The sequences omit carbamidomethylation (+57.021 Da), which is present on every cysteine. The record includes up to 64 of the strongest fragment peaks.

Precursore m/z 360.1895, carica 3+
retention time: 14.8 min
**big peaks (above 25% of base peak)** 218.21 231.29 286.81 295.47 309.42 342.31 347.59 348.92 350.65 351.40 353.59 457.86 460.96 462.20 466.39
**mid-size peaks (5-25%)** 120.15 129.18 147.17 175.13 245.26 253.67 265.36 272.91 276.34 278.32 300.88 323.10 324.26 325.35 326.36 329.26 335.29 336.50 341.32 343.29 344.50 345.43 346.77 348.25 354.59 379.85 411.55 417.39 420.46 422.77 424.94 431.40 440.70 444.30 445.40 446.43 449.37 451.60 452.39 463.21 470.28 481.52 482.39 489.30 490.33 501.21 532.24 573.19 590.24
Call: FKNVQDEAK, very strong, 99%
Calculated monoisotopic mass: 1077.5455 Da | Precursor error: +1.1 ppm | Intensity explained: 29% | Backbone bonds with an ion: 7 of 8 | Protein: LIM domain and actin-binding protein 1 (CGI_10012729, K1QT91) | Species: Magallana gigas | Neutral mass: 1077.547 Da
Peak labels: y4 at 462.20, y8(2+) at 466.39, b5(2+) at 309.42, y2 at 218.21, y6(2+) at 345.43, b7(2+) at 431.40, immonium F at 120.15, b4 at 489.30, y4+i at 463.21, y1 at 147.17, y5 at 590.24, b4(2+) at 245.26, b2 at 276.34

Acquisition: Sample organism: Magallana gigas. The sample: material: gill mitochondria; extract: phosphoprotein-enriched mitochondrial proteins. Peptides were generated by digestion with trypsin. The spectra were recorded with CID fragmentation. Fragment tolerance: 0.5 m/z.